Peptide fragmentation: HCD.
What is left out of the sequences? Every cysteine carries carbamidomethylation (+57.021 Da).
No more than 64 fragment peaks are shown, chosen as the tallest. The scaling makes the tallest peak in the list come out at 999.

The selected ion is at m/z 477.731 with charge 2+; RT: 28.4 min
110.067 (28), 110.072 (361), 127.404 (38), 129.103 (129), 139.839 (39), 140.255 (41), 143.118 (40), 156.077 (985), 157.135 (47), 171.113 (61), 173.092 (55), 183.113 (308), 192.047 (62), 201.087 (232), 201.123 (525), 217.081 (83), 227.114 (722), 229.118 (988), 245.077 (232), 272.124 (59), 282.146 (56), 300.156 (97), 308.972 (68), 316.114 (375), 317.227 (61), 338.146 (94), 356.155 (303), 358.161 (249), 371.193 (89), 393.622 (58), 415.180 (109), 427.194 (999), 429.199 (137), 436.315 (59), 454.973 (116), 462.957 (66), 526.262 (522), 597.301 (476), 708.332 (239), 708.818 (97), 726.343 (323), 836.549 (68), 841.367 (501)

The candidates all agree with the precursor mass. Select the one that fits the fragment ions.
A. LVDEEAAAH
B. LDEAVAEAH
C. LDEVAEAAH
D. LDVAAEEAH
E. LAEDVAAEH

LDEAVAEAH, labeled B. Matched fragment ions of the b and y series: 3 for A, 11 for B, 8 for C, 6 for D and 6 for E.

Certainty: 99%
Identified fragments: 156.077 is y1 | 227.114 is y2 | 356.155 is y3 | 427.194 is y4 | 526.262 is y5 | 597.301 is y6 | 726.343 is y7 | 841.367 is y8 | 229.118 is b2 | 358.161 is b3 | 429.199 is b4 | 338.146 is y3-18 | 708.332 is y7-18 | 201.123 is a2 | 143.118 is internal AV-28 | 171.113 is internal AV | 173.092 is internal EA-28 | 201.087 is internal EA | 217.081 is internal DE-28 | 245.077 is internal DE | 272.124 is internal AEA | 282.146 is internal EAV-18 | 300.156 is internal EAV | 316.114 is internal DEA | 371.193 is internal EAVA | 415.180 is internal DEAV | 110.072 is imm. H